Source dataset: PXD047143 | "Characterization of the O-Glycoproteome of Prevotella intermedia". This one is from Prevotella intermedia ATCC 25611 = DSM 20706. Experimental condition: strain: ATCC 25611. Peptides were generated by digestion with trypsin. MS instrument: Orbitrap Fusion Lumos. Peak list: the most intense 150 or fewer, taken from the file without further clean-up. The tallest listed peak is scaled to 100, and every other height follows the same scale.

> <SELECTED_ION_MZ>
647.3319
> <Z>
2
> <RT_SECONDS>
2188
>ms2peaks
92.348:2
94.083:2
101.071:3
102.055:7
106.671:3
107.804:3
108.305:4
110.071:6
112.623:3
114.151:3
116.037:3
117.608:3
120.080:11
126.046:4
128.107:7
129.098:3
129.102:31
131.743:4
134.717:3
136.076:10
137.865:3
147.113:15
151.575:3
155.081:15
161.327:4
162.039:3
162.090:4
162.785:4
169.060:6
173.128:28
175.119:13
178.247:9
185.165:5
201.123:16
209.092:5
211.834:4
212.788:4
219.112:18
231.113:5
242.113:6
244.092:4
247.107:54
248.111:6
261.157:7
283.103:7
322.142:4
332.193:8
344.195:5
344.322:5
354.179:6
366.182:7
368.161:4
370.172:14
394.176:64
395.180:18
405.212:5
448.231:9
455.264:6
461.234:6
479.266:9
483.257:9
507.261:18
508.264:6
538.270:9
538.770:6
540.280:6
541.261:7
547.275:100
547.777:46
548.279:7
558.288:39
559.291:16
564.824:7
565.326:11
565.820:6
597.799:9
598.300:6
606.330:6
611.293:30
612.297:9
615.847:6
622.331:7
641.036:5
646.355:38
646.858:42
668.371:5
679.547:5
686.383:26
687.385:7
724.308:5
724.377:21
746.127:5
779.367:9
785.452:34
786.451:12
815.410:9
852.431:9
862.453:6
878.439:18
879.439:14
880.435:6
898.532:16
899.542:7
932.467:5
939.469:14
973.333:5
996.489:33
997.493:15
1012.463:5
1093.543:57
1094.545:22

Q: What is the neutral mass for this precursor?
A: A neutral mass of 1292.649 Da follows from (m/z − 1.00728) × 2.

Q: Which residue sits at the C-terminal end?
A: It is arginine (R).

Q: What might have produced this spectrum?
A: VTPGSQIYSWR (99%)

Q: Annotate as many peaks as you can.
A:
ion	m/z
Imm-Q	101.071
Imm-Y	136.076
a2	173.128
y1	175.119
b2	201.123
int. PGS	242.113
y5-NH3 2+	354.179
int. PGSQ	370.172
int. QIY	405.212
y3	448.231
y7-H2O 2+	461.234
int. PGSQI	483.257
y9-H2O 2+	538.270
y9-H2O 2+ 13C	538.770
y9 2+	547.275
y9 2+ 13C	547.777
y9 2+ 13C2	548.279
y10 2+	597.799
y10 2+ 13C	598.300
y4	611.293
y4 13C	612.297
y5	724.377
y6	852.431
y7	939.469
y8	996.489
y8 13C	997.493
y9	1093.543
y9 13C	1094.545

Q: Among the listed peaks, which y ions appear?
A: y1, y3, y4, y5, y6, y7, y8, y9 and y10.

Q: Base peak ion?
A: Identity of m/z 547.275: y9 2+ - the last 9 residues (PGSQIYSWR), charge 2+.

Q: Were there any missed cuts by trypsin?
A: Zero missed sites.

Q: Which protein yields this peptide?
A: 4Fe-4S ferredoxin (CTI18_06675, A0A2G8IC70), residues 367 to 377; number of other genes with the same peptide: 13.